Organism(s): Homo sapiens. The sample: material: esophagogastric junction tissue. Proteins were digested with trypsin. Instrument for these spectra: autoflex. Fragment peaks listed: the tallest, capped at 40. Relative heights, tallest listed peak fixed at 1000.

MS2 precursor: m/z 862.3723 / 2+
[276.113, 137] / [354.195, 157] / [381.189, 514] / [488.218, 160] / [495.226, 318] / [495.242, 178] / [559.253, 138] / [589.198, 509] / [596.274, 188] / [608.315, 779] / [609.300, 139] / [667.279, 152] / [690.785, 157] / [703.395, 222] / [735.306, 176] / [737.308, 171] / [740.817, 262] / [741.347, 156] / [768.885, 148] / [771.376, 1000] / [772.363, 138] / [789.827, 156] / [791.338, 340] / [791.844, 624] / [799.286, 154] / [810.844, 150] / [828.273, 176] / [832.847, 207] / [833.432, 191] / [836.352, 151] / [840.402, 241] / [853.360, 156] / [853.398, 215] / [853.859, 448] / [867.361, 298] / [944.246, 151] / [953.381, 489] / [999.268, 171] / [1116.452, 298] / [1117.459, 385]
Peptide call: AATHNLYSMNDC(+57.02)AQK
How sure: almost certain
Molecular formula: C70H110N22O25S2
Intensity explained: 56%
Backbone bonds with an ion: 7 of 14
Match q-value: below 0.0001
Protein match: N-terminal kinase-like protein (SCYL1, Q96KG9)
Species: Homo sapiens
Neutral mass: 1722.730 Da
Specificity: one end was not made by the enzyme
Stretches of unproven order: S8-M9, N10-K15
Identified fragments: y6 at 735.306; y8 at 953.381; y9 at 1116.452; y12^2+ at 740.817; y13^2+ at 791.338; b4 at 381.189; b5 at 495.226; b6 at 608.315; b7 at 771.376; b8-H2O at 840.402; prec-H2O^2+ at 853.360; prec-NH3^2+ at 853.859; y13^2+ M+1 at 791.844; y9 M+1 at 1117.459